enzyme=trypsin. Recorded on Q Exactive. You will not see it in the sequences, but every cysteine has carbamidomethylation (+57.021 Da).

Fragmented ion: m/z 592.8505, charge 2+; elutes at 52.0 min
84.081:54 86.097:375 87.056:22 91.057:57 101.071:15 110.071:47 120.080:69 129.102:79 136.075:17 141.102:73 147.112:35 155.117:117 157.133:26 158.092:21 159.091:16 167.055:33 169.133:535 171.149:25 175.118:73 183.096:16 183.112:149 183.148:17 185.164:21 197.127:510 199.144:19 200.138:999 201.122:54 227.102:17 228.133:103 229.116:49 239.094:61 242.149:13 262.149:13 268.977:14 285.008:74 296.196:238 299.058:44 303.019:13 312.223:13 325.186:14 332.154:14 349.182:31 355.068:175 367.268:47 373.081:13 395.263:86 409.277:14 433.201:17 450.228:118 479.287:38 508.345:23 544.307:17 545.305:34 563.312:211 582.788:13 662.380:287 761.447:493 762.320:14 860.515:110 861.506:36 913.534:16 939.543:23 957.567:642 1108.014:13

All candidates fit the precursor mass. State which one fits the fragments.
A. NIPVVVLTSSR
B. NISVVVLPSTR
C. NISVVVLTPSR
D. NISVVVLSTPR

Option A. Counting the matched b and y ions gives 12 for A, 4 for B, 5 for C and 5 for D.

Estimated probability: 0.99
Peak annotations: imm. L/I at 86.097 | a1 at 87.056 | y1-NH3 at 158.092 | internal PV-CO at 169.133 | internal VV-CO at 171.149 | y1 at 175.118 | internal PV at 197.127 | internal VV at 199.144 | a2 at 200.138 | b2 at 228.133 | y2 at 262.149 | internal PVV at 296.196 | b3 at 325.186 | y3-NH3 at 332.154 | y3 at 349.182 | internal PVVV at 395.263 | internal IPVV at 409.277 | y4-NH3 at 433.201 | y4 at 450.228 | y9²⁺ at 479.287 | internal PVVVL at 508.345 | y5-H2O at 545.305 | y5 at 563.312 | y6 at 662.380 | y7 at 761.447 | y8 at 860.515 | y9 at 957.567